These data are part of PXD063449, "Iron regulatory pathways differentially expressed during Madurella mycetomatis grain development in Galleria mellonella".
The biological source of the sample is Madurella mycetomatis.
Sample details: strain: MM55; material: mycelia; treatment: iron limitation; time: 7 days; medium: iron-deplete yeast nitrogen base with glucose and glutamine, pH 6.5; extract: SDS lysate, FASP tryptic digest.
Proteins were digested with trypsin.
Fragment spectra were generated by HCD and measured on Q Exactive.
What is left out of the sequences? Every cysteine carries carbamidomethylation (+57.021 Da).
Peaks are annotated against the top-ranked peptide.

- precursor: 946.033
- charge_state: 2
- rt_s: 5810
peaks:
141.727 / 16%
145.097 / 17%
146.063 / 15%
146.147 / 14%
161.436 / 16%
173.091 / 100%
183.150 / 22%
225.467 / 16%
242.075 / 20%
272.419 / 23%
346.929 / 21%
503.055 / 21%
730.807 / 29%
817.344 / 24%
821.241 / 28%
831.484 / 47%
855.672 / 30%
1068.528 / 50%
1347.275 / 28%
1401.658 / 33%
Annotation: {"b_2": 173.091, "b_10": 1068.528, "a_2": 145.097}
Hits:
* TASTFGIDKFPTLLLLPG (0.60)
Observed mass: 1890.051 Da